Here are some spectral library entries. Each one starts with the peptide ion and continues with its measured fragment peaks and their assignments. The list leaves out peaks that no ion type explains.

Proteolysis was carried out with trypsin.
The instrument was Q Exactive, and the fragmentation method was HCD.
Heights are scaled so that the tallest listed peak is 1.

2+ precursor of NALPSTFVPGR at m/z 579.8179
[
120.081:0.14 <F immonium>
157.097:0.03 <int(PS-CO)>
158.092:0.23 <a2>
175.119:0.11 <y1>
185.092:0.05 <int(PS)>
186.087:0.37 <b2>
254.147:0.02 <int(VPG)>
271.177:0.03 <a3>
281.160:0.07 <b3-H2O>
282.144:0.11 <b3-NH3>
299.171:0.36 <b3>
312.166:0.08 <y3-NH3>
329.193:0.14 <y3>
428.260:0.06 <y4>
430.733:0.08 <y8++>
433.206:0.05 <int(PSTF)>
532.276:0.04 <int(PSTFV)>
575.329:0.08 <y5>
676.375:0.06 <y6>
763.410:0.12 <y7>
842.450:0.03 <y8-H2O>
860.461:1.00 <y8>
973.536:0.03 <y9>
]
Assignment confidence: confident, 99%

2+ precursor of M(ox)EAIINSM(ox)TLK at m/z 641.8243
[
129.102:0.14 <y1-H2O>
130.086:0.06 <y1-NH3>
147.112:0.12 <y1>
213.086:0.12 <b2-CH4SO>
215.139:0.06 <int(TL)>
249.090:0.39 <a2>
259.075:0.25 <b2-H2O>
260.196:0.05 <y2>
277.085:0.76 <b2>
284.124:0.24 <b3-CH4SO>
330.110:0.08 <b3-H2O>
346.175:0.04 <y6-H2O++>
348.122:1.00 <b3>
361.244:0.11 <y3>
433.208:0.10 <a4>
461.205:0.14 <b4>
531.313:0.08 <y5-CH4SO>
595.313:0.12 <y5>
645.354:0.20 <y6-CH4SO>
709.355:0.32 <y6>
758.438:0.41 <y7-CH4SO>
822.438:0.50 <y7>
871.527:0.24 <y8-CH4SO>
935.522:0.26 <y8>
942.558:0.25 <y9-CH4SO>
1006.556:0.19 <y9>
]
Assignment confidence: confident, 99%

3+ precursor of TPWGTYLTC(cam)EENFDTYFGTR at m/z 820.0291
[
120.081:0.59 <F immonium>
133.043:0.30 <C(cam) immonium>
136.076:0.24 <Y immonium>
159.091:0.18 <W immonium>
171.112:0.10 <a2>
175.119:0.22 <y1>
199.106:0.08 <b2>
234.123:0.13 <int(NF-CO)>
241.081:0.11 <int(EE-H2O)>
259.092:0.09 <int(EE)>
262.085:0.18 <int(TC(cam))>
262.118:0.07 <int(NF)>
276.166:0.07 <y2>
284.139:0.09 <int(PW)>
290.080:0.19 <int(C(cam)E)>
316.160:0.07 <y3-NH3>
333.187:0.47 <y3>
341.160:0.08 <int(PWG)>
385.187:0.07 <b3>
391.126:0.08 <int(TC(cam)E)>
419.122:0.12 <int(C(cam)EE)>
424.197:0.12 <b4-H2O>
442.210:0.13 <b4>
463.231:0.09 <y4-NH3>
480.256:0.61 <y4>
525.244:0.09 <b5-H2O>
543.255:0.13 <b5>
605.272:0.06 <int(PWGTY)>
643.319:0.45 <y5>
678.323:0.07 <a6>
688.308:0.21 <b6-H2O>
706.318:0.31 <b6>
718.357:0.09 <int(PWGTYL)>
744.366:0.87 <y6>
801.390:0.25 <b7-H2O>
841.383:0.13 <y7-H2O>
859.394:1.00 <y7>
902.439:0.22 <b8-H2O>
920.451:0.12 <b8>
988.455:0.07 <y8-H2O>
1006.461:0.43 <y8>
1103.478:0.13 <y9-NH3>
1120.504:0.39 <y9>
1209.520:0.08 <b10>
1231.528:0.06 <y10-H2O>
1232.526:0.10 <y10-NH3>
1249.543:0.14 <y10>
1378.586:0.06 <y11>
]
Assignment confidence: confident, 99%